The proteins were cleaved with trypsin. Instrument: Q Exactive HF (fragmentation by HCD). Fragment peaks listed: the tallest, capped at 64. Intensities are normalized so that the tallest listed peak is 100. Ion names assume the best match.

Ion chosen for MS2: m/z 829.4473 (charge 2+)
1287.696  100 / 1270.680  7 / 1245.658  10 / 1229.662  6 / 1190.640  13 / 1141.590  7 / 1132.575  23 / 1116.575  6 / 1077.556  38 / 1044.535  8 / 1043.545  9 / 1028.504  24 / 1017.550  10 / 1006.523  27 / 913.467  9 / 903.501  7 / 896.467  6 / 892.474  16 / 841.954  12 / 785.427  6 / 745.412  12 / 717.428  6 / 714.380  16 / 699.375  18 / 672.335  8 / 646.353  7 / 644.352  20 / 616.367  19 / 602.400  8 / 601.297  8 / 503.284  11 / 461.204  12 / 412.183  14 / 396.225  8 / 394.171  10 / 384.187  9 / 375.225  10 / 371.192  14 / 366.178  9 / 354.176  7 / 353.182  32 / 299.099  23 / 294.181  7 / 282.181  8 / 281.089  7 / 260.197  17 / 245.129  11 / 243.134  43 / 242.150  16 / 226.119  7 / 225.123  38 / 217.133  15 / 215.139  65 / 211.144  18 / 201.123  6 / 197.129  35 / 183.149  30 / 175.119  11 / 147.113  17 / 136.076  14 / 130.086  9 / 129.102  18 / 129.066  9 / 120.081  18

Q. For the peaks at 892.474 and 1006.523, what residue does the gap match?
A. The difference is 114.049, which corresponds to asparagine (N), residue mass 114.043.

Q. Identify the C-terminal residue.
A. It is lysine (K).

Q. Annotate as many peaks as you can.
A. y1 at 147.113, y2 at 260.197, y3 at 375.225, y4 at 503.284, y5 at 616.367, y6 at 745.412, y7 at 892.474, y8 at 1006.523, y9 at 1077.556, y10 at 1190.640, y11 at 1287.696, y11^2 at 644.352, b2 at 243.134, b3 at 371.192, y1-18 at 129.102, y1-17 at 130.086, y11-17 at 1270.680, y12-18^2 at 699.375, b2-18 at 225.123, b3-18 at 353.182, a2 at 215.139, int PL-28 at 183.149, int PL at 211.144, int QP at 226.119, int LQ at 242.150, int PLA at 282.181, int PLAN at 396.225, int PLANFE at 672.335, immonium F at 120.081

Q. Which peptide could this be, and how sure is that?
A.
- ELQPLANFELQDIK 0.99

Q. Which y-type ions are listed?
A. y1, y2, y3, y4, y5, y6, y7, y8, y9, y10 and y11.

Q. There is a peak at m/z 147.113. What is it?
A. m/z 147.113 represents y1, namely the last residue (K), charge 1+.

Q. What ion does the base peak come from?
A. The ion y11 accounts for m/z 1287.696: the last 11 residues (PLANFELQDIK), charge 1+.